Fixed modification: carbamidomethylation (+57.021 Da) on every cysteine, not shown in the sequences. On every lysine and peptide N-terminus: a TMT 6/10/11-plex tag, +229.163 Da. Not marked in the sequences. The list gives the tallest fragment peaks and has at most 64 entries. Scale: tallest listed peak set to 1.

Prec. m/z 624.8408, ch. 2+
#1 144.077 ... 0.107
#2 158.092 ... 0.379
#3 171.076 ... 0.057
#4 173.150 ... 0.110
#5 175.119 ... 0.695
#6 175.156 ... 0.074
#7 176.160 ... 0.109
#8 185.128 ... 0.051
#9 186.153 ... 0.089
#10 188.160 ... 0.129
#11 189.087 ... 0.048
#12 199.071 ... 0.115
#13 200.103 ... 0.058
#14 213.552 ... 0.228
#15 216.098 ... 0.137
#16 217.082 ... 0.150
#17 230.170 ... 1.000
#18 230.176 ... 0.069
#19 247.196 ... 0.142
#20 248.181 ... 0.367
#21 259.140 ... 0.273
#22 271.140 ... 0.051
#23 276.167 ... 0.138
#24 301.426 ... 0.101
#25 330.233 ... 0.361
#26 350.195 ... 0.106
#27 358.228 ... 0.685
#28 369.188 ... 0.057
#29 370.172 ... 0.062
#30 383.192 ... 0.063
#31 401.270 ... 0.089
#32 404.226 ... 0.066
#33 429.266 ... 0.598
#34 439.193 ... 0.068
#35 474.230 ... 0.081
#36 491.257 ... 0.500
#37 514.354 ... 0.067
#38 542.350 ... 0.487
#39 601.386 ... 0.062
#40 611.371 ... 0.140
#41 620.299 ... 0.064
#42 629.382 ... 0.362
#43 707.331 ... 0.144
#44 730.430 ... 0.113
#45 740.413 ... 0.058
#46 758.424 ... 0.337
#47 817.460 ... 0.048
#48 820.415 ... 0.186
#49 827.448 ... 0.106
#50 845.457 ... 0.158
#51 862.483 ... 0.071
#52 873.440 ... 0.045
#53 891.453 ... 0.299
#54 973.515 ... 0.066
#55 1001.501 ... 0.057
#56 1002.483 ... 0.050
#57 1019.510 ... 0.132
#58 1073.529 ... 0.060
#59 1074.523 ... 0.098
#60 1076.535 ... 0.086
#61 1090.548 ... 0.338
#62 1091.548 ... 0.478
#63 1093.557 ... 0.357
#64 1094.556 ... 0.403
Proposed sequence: QALSESQTR
Match confidence: firm, 99%
PTMs: only the fixed ones | Backbone bonds with an ion: 8 of 8 | Protein: Kinesin-like protein KIFC3 (Kifc3, O35231) | Position in protein: 268-276 | Taxon: Mus musculus | Neutral mass: 1247.667 Da | Order not shown by the fragments: none
Ion assignments:
  158.092 y1-NH3
  175.119 y1
  185.128 AL internal
  189.087 SE-CO internal
  199.071 SE-H2O internal
  216.098 SQ internal
  217.082 SE internal
  230.170 tag ion
  259.140 y2-NH3
  276.167 y2
  330.233 a1
  358.228 b1
  401.270 a2
  404.226 y3
  429.266 b2
  474.230 y4-NH3
  491.257 y4
  514.354 a3
  542.350 b3
  601.386 a4
  611.371 b4-H2O
  620.299 y5
  629.382 b4
  707.331 y6
  730.430 a5
  740.413 b5-H2O
  758.424 b5
  817.460 a6
  820.415 y7
  827.448 b6-H2O
  845.457 b6
  873.440 y8-H2O
  891.453 y8
  973.515 b7

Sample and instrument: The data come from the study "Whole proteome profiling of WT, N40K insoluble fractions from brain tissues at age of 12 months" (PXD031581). Species of origin: Mus musculus. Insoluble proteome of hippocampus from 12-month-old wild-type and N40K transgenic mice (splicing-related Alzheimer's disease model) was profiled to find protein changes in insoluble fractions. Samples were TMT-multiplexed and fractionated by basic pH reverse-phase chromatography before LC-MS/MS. Sample conditions: run type: fraction series; material: hippocampus; time: 12 months of age; extract: RIPA-insoluble fraction (8 M urea, 2% SDS); tmt mix: wild type and N40K transgenic; fraction: 29. Digest: trypsin. Fragmentation: HCD; instrument: Q Exactive HF.